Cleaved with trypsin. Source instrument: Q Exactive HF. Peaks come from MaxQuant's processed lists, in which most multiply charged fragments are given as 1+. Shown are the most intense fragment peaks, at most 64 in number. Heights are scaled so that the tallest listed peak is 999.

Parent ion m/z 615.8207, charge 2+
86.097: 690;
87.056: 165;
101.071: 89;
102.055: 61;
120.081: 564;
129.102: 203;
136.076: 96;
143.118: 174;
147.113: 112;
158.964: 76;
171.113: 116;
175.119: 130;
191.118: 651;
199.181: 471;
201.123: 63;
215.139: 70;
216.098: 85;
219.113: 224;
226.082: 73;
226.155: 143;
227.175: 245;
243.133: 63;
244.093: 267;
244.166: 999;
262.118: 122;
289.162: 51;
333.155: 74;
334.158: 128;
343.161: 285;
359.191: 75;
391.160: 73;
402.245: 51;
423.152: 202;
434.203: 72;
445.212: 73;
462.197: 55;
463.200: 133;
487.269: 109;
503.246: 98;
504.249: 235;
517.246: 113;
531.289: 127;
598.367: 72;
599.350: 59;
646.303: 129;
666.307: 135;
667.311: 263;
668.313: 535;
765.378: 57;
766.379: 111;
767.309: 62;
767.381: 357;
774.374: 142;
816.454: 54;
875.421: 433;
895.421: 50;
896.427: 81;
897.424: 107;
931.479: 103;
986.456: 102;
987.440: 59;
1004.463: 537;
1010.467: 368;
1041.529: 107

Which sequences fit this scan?
LLETQDELNR (confidence 99%)

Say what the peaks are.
{"175.119": "y1", "289.162": "y2", "402.245": "y3", "531.289": "y4", "774.374": "y6", "875.421": "y7", "1004.463": "y8", "227.175": "b2", "986.456": "y8-H2O", "987.440": "y8-NH3", "199.181": "a2", "86.097": "imm L/I", "87.056": "imm N", "101.071": "imm Q", "102.055": "imm E"}

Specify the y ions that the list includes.
y1, y2, y3, y4, y6, y7 and y8.